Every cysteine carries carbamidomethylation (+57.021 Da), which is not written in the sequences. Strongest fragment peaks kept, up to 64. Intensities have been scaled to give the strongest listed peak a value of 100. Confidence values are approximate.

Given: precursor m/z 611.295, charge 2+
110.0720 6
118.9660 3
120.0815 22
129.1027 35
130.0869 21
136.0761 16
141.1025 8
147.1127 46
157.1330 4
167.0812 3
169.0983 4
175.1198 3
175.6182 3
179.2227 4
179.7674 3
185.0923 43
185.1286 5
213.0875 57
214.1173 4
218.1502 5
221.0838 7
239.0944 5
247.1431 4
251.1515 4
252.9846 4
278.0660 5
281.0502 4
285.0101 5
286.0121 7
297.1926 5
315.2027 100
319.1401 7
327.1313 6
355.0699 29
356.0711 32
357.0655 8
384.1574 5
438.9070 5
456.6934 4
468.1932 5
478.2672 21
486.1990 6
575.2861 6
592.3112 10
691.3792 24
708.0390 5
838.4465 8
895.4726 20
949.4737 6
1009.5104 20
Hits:
  PDNGFVNYPAK, 90%
Chemical formula: C56H80N14O17
Share of listed intensity explained: 74%
Bond coverage: 9 of 10
Protein: Beta-2-glycoprotein 1 (APOH, P02749)
Species: Homo sapiens
Peak identities: immonium F = 120.0815, y1-H2O = 129.1027, y1-NH3 = 130.0869, immonium Y = 136.0761, internal-PA-CO = 141.1025, y1 = 147.1127, internal-PA = 169.0983, a2 = 185.0923, b2 = 213.0875, internal-VN = 214.1173, y2 = 218.1502, internal-FV = 247.1431, y3-H2O = 297.1926, y3 = 315.2027, internal-NGF = 319.1401, b3 = 327.1313, b4 = 384.1574, y4 = 478.2672, y5-NH3 = 575.2861, y5 = 592.3112, y6 = 691.3792, y7 = 838.4465, y8 = 895.4726, y9 = 1009.5104

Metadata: Species sampled: Homo sapiens. The peptides result from digestion with trypsin. Fragmentation type: HCD.